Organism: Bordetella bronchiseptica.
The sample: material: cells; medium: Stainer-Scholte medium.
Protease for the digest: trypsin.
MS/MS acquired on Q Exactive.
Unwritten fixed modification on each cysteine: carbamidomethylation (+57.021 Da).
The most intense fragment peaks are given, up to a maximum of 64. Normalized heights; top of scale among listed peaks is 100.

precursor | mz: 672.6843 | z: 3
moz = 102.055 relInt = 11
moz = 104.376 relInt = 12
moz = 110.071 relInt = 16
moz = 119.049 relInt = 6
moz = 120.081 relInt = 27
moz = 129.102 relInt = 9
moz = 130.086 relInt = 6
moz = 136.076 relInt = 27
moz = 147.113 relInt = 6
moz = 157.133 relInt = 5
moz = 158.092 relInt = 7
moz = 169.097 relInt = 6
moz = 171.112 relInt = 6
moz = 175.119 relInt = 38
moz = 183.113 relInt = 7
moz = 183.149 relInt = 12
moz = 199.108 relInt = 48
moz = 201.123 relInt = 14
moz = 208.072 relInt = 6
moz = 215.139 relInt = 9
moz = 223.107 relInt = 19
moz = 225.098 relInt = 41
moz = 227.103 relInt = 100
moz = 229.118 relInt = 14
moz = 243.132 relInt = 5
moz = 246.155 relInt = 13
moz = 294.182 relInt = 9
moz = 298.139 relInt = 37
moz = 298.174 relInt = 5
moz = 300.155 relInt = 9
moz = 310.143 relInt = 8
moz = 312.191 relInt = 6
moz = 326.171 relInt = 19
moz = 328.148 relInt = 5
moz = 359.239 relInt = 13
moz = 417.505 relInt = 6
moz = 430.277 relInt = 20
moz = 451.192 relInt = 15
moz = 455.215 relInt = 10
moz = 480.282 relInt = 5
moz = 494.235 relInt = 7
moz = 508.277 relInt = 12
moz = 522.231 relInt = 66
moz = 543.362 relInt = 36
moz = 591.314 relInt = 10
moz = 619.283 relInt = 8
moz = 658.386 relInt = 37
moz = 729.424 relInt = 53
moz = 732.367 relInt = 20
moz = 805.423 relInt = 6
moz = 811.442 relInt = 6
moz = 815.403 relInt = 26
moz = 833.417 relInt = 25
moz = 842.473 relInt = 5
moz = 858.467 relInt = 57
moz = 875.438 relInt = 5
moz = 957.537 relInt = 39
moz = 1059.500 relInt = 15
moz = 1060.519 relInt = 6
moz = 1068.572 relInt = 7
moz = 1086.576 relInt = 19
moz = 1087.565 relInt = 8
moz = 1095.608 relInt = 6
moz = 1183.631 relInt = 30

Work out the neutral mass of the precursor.
It comes to 2015.031 Da, via (m/z − 1.00728) × 3.

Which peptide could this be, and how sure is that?
1. SHPEAPITPEVEADLAIAR (0.99)

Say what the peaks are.
175.119 = y1 | 246.155 = y2 | 359.239 = y3 | 430.277 = y4 | 543.362 = y5 | 658.386 = y6 | 729.424 = y7 | 858.467 = y8 | 957.537 = y9 | 1086.576 = y10 | 1183.631 = y11 | 225.098 = b2 | 451.192 = b4 | 522.231 = b5 | 619.283 = b6 | 310.143 = b6++ | 732.367 = b7 | 833.417 = b8 | 1059.500 = b10 | 158.092 = y1-NH3 | 1068.572 = y10-H2O | 815.403 = b8-H2O | 494.235 = a5 | 805.423 = a8 | 169.097 = internal AP | 171.112 = internal TP-CO | 199.108 = internal TP | 201.123 = internal EV-CO | 215.139 = internal IT | 227.103 = internal PE | 229.118 = internal EV | 294.182 = internal PIT-H2O | 298.139 = internal PEA | 300.155 = internal VEA | 312.191 = internal PIT | 326.171 = internal PEV | 328.148 = internal TPE | 455.215 = internal PEVE | 508.277 = internal PEAPI | 102.055 = imm E | 110.071 = imm H

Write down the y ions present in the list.
y1, y2, y3, y4, y5, y6, y7, y8, y9, y10 and y11.

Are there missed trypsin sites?
Count: 0.

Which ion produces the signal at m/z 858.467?
What appears at m/z 858.467 is y8, namely the last 8 residues (EADLAIAR), charge 1+.